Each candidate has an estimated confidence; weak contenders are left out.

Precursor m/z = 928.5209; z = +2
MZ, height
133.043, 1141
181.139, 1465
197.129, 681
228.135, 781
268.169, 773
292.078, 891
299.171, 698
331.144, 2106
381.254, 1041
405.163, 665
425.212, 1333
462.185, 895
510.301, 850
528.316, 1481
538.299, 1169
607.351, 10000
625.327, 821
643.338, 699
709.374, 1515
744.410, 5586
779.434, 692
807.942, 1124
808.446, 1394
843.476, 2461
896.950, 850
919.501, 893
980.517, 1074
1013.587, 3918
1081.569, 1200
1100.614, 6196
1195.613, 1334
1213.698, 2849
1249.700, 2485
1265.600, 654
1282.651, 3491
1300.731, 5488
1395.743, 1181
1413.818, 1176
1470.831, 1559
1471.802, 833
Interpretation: AGLGSGLSLSGLVHPELSR(+6) (99%)
PTMs: a heavy SILAC label on R19; Matched intensity: 74%; Cleavages seen: 15 of 18; Protein: Very long-chain specific acyl-CoA dehydrogenase, mitochondrial (ACADVL, P49748); Position in protein: 513-531; Species: Homo sapiens; Observed mass: 1855.027 Da
What each peak is: y(5) at 607.351; y(10) at 1100.614; y(6) at 744.410; y(12) at 1300.731; y(9) at 1013.587; y(11) at 1213.698; b(14) at 1249.700; y(7) at 843.476; y(14) at 1470.831; y(1) at 181.139; y(16)^2+ 13C at 808.446; b(6)-18 at 425.212; y(13) at 1413.818; b(7)-18 at 538.299; y(16)^2+ at 807.942; y(3) at 381.254; p-18^2+ at 919.501; y(4) at 510.301; b(8)-18 at 625.327; GLG internal at 228.135; y(2) at 268.169; b(8) at 643.338; b(4) at 299.171; y(15)^2+ at 779.434

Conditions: The origin of the sample is Homo sapiens. Recorded for this sample: strain: SNU-1; material: cells; health: stomach cancer; fraction: fraction 7. Cleavage enzyme: trypsin. Fragmentation: HCD; instrument: Q Exactive.